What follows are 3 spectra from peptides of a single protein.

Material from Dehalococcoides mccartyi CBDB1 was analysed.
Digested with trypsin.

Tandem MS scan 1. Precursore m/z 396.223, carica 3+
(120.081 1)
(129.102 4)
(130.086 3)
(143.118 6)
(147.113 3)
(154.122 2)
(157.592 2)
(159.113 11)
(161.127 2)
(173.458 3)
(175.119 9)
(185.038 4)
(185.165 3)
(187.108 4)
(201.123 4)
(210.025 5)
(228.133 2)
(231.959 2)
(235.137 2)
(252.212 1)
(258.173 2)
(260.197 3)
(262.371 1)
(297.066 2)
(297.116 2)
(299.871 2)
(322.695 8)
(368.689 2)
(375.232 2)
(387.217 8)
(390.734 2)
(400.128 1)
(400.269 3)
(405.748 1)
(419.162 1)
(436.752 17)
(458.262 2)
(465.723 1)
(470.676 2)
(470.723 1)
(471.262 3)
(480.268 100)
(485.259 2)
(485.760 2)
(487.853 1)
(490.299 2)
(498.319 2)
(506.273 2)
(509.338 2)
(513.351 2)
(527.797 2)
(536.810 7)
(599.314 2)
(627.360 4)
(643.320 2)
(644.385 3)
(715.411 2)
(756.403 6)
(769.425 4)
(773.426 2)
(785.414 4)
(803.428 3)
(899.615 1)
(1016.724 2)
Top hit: GGISVEEALRR 99%
Identified fragments: 159.113: int SV-28, 175.119: y1, 187.108: int SV, 201.123: int IS, 228.133: b3, 258.173: y4^2, 322.695: y5^2, 387.217: y6^2, 436.752: y7^2, 471.262: y8-18^2, 480.268: y8^2, 498.319: y4-17, 536.810: y9^2, 627.360: y5-17, 644.385: y5, 756.403: y6-17, 773.426: y6

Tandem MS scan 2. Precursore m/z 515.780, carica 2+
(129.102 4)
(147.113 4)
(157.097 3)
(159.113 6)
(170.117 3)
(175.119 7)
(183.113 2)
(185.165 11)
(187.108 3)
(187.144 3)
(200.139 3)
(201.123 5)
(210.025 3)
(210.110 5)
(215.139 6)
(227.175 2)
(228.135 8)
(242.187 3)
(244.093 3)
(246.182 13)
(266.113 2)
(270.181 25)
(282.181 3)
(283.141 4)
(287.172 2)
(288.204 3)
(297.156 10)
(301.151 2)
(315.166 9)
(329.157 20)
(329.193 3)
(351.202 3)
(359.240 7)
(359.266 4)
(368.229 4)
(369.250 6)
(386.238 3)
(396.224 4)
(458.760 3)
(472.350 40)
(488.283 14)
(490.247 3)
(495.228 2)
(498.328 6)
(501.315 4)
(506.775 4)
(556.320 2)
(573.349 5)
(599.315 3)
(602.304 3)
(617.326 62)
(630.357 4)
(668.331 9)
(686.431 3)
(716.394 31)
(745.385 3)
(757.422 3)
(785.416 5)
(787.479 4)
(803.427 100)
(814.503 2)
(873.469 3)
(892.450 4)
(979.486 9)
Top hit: GGISVEEALR 99%
Identified fragments: 159.113: int SV-28, 175.119: y1, 183.113: int IS-18, 187.108: int SV, 200.139: a3, 201.123: int IS, 228.135: b3, 287.172: a4, 288.204: y2, 297.156: b4-18, 315.166: b4, 359.240: y3, 396.224: b5-18, 458.760: y8^2, 488.283: y4, 506.775: prec-18^2, 599.315: y5-18, 617.326: y5, 716.394: y6, 785.416: y7-18, 803.427: y7
Looks chimeric with: VIDQLSFDEPKTR (3+), giving 501.315: y4, 630.357: y5, 745.385: y6, 892.450: y7, 979.486: y8

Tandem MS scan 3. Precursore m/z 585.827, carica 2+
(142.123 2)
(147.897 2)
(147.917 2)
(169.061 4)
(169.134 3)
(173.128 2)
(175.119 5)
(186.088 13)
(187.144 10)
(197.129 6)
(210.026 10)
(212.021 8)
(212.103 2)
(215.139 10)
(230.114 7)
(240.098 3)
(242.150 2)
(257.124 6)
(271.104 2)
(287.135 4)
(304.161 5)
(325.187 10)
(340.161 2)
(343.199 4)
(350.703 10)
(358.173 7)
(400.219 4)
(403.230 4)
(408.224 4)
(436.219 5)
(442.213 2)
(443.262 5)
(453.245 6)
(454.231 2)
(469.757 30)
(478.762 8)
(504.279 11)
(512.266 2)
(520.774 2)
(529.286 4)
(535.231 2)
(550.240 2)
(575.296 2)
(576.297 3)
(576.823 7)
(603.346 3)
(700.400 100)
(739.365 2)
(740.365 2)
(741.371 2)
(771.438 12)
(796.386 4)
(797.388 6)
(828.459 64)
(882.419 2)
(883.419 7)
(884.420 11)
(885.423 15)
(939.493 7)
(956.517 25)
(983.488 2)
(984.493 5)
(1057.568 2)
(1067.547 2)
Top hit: LTQGAPVTVER 99%
Identified fragments: 175.119: y1, 186.088: int QG, 187.144: a2, 197.129: b2-18, 212.103: int TQ-18, 215.139: b2, 230.114: int TQ, 257.124: int QGA, 287.135: y2-17, 304.161: y2, 325.187: b3-18, 343.199: b3, 350.703: y6^2, 358.173: int TQGA, 400.219: b4, 403.230: y3, 453.245: b5-18, 454.231: b5-17, 469.757: y9-18^2, 478.762: y9^2, 504.279: y4, 520.774: y10-17^2, 529.286: y10^2, 576.823: prec-18^2, 603.346: y5, 700.400: y6, 771.438: y7, 828.459: y8, 939.493: y9-17, 956.517: y9, 1057.568: y10

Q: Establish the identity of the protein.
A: DUF2089 domain-containing protein (cbdbA567, A0A916KM51).

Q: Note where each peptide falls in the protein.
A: LTQGAPVTVER (11-21), GGISVEEALR (111-120), GGISVEEALRR (111-121).

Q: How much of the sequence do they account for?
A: A total of 22 of 124 residues (18%).